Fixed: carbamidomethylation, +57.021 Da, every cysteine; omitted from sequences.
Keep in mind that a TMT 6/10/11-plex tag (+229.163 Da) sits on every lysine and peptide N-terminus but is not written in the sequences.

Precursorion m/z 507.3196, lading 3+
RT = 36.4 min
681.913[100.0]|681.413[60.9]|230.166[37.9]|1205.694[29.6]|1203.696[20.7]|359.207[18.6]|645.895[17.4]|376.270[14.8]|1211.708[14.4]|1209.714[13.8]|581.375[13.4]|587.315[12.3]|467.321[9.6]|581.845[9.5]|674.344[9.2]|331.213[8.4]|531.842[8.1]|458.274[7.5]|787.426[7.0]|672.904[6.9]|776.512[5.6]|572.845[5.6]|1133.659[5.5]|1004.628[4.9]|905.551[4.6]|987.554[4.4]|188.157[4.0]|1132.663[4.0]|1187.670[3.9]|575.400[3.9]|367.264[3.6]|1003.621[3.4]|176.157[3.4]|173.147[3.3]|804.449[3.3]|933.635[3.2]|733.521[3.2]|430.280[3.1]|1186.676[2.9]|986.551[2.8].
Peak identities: y1 +K at 376.270; y2 +K at 733.521; y2^2+ at 367.264; y4 +SL at 933.635; y4^2+ at 467.321; y5^2+ +E at 531.842; y6^2+ +V at 581.375; b1 +E at 359.207; b2 +V at 458.274; b3 +E at 587.315; b4 +S at 674.344; b5 +L at 787.426; b6^2+ +K at 572.845; a1 at 331.213; a2 at 430.280; tag ion at 230.166
Ranking:
#1 EVESLKK: very high, 99%
Modifications: only the fixed ones; Chemical formula: C60[13C]12H125N12[15N]3O19; Monoisotopic mass: 1518.9590 Da; Mass error: -14.5 ppm; Measured neutral mass: 1518.937 Da

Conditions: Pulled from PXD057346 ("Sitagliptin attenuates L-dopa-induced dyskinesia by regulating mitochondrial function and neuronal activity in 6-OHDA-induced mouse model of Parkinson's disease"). Taxonomy: Mus musculus. Experimental condition: run type: fraction series; material: striatum; mixed conditions: vehicle + L-dopa and sitagliptin + L-dopa; fraction: fraction 01. The digesting enzyme was trypsin. Fragmentation by HCD; spectra measured on Orbitrap Exploris 240.